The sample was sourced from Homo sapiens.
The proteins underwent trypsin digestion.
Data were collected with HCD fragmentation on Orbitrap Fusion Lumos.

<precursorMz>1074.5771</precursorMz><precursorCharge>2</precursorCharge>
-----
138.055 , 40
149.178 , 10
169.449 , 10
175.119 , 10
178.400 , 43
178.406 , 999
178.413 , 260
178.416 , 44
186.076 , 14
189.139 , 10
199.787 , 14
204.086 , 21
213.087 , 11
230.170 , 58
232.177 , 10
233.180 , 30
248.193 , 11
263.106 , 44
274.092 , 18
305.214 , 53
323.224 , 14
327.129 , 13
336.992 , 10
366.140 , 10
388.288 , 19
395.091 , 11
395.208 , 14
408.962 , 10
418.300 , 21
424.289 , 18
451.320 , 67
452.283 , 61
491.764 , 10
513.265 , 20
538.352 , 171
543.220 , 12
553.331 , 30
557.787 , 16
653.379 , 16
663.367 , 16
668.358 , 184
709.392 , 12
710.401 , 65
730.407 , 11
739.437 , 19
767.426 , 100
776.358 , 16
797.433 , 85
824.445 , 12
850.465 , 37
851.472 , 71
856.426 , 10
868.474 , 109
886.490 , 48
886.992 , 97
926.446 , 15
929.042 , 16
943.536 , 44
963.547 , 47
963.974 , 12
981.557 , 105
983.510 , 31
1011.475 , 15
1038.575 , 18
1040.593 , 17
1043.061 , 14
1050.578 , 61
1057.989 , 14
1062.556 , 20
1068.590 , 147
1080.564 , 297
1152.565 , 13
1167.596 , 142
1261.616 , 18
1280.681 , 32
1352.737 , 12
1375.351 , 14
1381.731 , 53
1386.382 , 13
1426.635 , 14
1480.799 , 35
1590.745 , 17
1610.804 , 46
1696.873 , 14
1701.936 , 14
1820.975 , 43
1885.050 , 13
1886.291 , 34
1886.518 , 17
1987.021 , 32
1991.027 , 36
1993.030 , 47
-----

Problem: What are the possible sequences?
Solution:
1. [TMTpro]-FTDVTLSPWSGDSK[TMTpro] (0.99)

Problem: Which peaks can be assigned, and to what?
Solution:
305.214,intact tag
424.289,a1
451.320,y1
452.283,b1
538.352,y2
543.220,int PWSGD
553.331,b2
653.379,y3
668.358,b3
710.401,y4
767.426,b4
797.433,y5
850.465,b5-18
868.474,b5
963.547,b6-18
981.557,b6
983.510,y6
1040.593,a7
1050.578,b7-18
1062.556,y7-18
1068.590,b7
1080.564,y7
1167.596,y8
1280.681,y9
1381.731,y10
1480.799,y11
1610.804,b12
1696.873,y13

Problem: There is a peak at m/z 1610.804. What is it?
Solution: Assignment for m/z 1610.804: b12, i.e. the first 12 residues (FTDVTLSPWSGD), charge 1+.

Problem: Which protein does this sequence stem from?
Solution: Protein Aster-A (GRAMD1A, Q96CP6), residues 403 to 416.